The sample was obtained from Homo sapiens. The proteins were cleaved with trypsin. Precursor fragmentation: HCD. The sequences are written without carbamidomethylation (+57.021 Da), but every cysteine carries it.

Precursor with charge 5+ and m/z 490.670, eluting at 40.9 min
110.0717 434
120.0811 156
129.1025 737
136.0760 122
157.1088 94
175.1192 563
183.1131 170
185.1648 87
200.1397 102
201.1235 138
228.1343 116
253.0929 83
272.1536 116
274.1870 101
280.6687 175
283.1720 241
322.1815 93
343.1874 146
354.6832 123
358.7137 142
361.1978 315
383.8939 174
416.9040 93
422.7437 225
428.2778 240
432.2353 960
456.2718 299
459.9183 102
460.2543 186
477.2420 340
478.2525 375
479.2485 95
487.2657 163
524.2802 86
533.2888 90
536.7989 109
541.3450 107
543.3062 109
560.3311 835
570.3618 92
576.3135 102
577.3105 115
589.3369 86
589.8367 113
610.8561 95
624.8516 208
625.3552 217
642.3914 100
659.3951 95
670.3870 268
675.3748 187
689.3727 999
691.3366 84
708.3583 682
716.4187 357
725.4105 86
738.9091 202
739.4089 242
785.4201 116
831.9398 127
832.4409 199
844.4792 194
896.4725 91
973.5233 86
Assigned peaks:
175.1192 → y1
361.1978 → y2
432.2353 → y3
560.3311 → y4
280.6687 → y4 2+
659.3951 → y5
716.4187 → y6
358.7137 → y6 2+
844.4792 → y8
422.7437 → y8 2+
973.5233 → y9
487.2657 → y9 2+
536.7989 → y10 2+
343.1874 → b2
456.2718 → b3
708.3583 → b5
354.6832 → b5 2+
589.3369 → b9 2+
624.8516 → b10 2+
416.9040 → b10 3+
689.3727 → b11 2+
459.9183 → b11 3+
738.9091 → b12 2+
831.9398 → b14 2+
157.1088 → y1-H2O
543.3062 → y4-NH3
272.1536 → y4-NH3 2+
691.3366 → b5-NH3
524.2802 → b8-NH3 2+
428.2778 → a3
200.1397 → internal KA
228.1343 → internal AGV
253.0929 → internal HD
110.0717 → immonium H
589.8367 → b9 2+ 13C
625.3552 → b10 2+ 13C
739.4089 → b12 2+ 13C
832.4409 → b14 2+ 13C
Shortlist: {"RWIHDVRTIAEVEGAGVKAWR": "almost certain"}
Modifications: none; Molecular formula: C110H173N35O29; Monoisotopic mass: 2448.3138 Da; Explained intensity: 68%; Bond coverage: 15 of 20; Protein's organism: Homo sapiens; Order not shown by the fragments: R1-W2, H4-D5, V6-I9